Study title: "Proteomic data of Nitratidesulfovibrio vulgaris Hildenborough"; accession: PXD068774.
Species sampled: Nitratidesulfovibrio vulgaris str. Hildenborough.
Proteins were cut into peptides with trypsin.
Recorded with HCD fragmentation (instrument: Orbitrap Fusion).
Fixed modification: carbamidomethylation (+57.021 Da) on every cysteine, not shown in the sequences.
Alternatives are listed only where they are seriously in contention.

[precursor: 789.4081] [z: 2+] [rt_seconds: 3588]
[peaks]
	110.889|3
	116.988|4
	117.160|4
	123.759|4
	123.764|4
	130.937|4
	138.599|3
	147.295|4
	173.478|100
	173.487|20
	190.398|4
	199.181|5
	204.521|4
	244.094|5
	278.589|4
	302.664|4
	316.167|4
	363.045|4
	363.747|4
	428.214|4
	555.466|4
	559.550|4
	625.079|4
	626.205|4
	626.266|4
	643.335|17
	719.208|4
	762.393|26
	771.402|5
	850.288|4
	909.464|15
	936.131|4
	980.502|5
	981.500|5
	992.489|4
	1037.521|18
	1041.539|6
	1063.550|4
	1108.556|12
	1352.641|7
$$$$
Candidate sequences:
* IINEAGAFPTQNFR (fairly confident, 90%)
PTMs: none
Calculated monoisotopic mass: 1576.7998 Da
Precursor mass error: +1.2 ppm
Matched intensity: 27%
Bonds covered: 5 of 13
Source protein: Aldehyde:ferredoxin oxidoreductase, tungsten-containing (aor, Q72CV4)
Protein positions: 251-264
Peptide ends: one end was not made by the enzyme
Order not fixed by the main ion series: I1-E4, P9-R14
Assigned peaks:
y6 762.393
y7 +F 909.464
y8 +A 980.502
y9 +G 1037.521
y10 +A 1108.556
a2 199.181
int AFP 316.167
int INEA 428.214
y8 isotope 981.500